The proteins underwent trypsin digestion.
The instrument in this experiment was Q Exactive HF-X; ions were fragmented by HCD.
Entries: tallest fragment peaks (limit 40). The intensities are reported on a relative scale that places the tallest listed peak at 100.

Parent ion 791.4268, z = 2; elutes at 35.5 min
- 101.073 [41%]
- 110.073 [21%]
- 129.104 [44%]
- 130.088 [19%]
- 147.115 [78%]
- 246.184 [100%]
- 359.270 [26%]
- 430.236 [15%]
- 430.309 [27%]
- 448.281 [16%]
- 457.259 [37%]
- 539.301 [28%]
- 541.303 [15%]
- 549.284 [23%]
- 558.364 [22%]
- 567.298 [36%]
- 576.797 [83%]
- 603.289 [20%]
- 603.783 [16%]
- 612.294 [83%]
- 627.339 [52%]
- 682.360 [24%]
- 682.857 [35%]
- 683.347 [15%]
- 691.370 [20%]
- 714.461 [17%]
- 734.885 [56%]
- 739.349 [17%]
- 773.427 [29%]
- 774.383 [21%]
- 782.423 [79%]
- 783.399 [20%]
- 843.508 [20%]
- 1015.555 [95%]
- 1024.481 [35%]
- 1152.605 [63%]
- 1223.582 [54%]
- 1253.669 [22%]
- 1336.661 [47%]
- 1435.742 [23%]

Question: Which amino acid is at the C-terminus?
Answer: Lysine, written K.

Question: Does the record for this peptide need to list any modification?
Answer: No, nothing to report.

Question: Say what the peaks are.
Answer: 147.115 (y1 +K), 246.184 (y2 +V), 359.270 (y3 +I), 430.309 (y4 +A), 558.364 (y5 +Q), 714.461 (y7 +GV), 843.508 (y8 +E), 1015.555 (y10 +GD), 1152.605 (y11 +H), 1253.669 (y12 +T), 627.339 (y12++), 691.370 (y13++ +Q), 734.885 (y14++ +S), 430.236 (b4), 567.298 (b5 +H), 739.349 (b7 +GD), 1024.481 (b10 +EGV), 1223.582 (b12 +QA), 612.294 (b12++), 1336.661 (b13 +I), 1435.742 (b14 +V), 129.104 (y1-H2O), 130.088 (y1-NH3), 682.360 (y13-H2O++), 682.857 (y13-NH3++), 549.284 (b5-H2O), 603.289 (b12-H2O++), 603.783 (b12-NH3++), 539.301 (a5), 782.423 (prec-H2O++), 101.073 (immonium Q), 110.073 (immonium H)

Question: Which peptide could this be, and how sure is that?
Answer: LSQTHGDEGVQAIVK
Conf.: 0.99

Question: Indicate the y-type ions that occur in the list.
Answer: y1, y2, y3, y4, y5, y7, y8, y10, y11, y12, y13 and y14.

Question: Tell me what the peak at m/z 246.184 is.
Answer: m/z 246.184 is identified as y2, representing the last 2 residues (VK), charge 1+.

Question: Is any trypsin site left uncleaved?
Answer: The peptide contains none.